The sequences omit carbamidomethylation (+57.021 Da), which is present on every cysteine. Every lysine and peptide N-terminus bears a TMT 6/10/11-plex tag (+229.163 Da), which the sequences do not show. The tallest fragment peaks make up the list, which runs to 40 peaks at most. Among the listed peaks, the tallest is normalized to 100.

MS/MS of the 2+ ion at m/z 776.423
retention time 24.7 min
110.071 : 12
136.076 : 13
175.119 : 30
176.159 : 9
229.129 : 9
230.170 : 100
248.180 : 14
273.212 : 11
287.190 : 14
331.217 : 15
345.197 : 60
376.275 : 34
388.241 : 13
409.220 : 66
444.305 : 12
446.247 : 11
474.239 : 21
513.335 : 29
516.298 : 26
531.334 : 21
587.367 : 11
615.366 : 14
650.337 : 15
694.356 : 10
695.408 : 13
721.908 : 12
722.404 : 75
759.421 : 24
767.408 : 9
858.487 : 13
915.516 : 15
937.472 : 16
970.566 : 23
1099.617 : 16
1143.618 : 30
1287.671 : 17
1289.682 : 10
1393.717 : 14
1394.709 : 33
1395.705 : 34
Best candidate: GTQVSGVGIDYAR [high, 99%]
Formula: C64[13C]4H111N18[15N]O22 | Monoisotopic mass: 1550.8256 Da | Matched intensity: 45% | Cleavages seen: 9 of 12 | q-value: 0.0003 | Precursor neutral mass: 1550.831 Da | Order taken from the database: S5-G6, I9-D10, Y11-A12
Assignments: 175.119 is y1 | 409.220 is y3 | 694.356 is y6 | 937.472 is y9 | 287.190 is b1 | 388.241 is b2 | 516.298 is b3 | 615.366 is b4 | 759.421 is b6 | 858.487 is b7 | 915.516 is b8 | 1143.618 is b10 | 229.129 is y2-NH3 | 587.367 is a4 | 767.408 is precursor-H2O^2 | 136.076 is imm(Y) | 230.170 is whole tag

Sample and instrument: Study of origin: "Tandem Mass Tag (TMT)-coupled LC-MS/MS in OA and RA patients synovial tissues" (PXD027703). This one is from Homo sapiens. The sample: run type: fraction series; material: synovial tissue; mixed groups: rheumatoid arthritis pools and osteoarthritis pools; extract: high pH reversed-phase peptide fraction. The digestion used trypsin. Instrument: Q Exactive, HCD.